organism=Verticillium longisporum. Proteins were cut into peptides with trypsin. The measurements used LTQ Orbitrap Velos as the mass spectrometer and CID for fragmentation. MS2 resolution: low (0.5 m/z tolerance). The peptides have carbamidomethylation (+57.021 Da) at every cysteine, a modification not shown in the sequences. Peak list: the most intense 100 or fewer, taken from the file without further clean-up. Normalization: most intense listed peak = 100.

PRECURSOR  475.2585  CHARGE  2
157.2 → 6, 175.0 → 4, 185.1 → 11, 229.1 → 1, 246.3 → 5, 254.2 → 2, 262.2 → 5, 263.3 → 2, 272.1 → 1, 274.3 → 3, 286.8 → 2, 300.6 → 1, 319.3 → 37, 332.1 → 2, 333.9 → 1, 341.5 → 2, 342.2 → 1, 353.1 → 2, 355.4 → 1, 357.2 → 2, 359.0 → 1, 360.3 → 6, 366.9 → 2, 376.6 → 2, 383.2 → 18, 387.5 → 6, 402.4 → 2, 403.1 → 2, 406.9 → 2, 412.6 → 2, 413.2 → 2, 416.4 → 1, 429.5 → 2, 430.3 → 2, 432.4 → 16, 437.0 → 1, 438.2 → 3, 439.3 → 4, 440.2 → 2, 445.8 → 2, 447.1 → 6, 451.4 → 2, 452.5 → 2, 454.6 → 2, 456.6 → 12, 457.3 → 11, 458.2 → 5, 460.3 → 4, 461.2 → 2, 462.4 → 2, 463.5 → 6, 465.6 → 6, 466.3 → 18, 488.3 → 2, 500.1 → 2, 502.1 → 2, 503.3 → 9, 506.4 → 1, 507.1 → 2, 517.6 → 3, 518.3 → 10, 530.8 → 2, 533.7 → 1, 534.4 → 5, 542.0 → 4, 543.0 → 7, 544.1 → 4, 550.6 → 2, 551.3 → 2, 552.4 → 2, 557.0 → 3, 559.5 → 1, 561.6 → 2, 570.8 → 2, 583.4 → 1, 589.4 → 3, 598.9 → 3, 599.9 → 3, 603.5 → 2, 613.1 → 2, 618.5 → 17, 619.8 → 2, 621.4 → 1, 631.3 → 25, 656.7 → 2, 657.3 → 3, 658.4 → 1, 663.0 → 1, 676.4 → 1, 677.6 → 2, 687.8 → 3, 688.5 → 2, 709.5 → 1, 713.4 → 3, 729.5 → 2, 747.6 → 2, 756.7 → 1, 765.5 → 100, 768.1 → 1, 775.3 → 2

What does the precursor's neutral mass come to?
Mass (neutral) 948.502 Da, computed as (m/z − 1.00728) × 2.

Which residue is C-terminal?
R, that is, arginine.

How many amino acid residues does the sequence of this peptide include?
It has 9 residues.

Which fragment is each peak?
175.0	y1
262.2	y2
319.3	y3
432.4	y4
503.3	y5
618.5	y6
765.5	y7
383.2	y7++
185.1	b2
332.1	b3
447.1	b4
518.3	b5
631.3	b6
775.3	b8
466.3	parent-H2O++

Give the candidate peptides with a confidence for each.
AIFDALGSR (99%)

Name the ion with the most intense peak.
At m/z 765.5 the ion is y7, which denotes the last 7 residues (FDALGSR), charge 1+.

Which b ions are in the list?
b2, b3, b4, b5, b6 and b8.

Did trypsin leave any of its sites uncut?
Zero missed sites.

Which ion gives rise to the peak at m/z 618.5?
m/z 618.5, ion y6, the last 6 residues (DALGSR), charge 1+.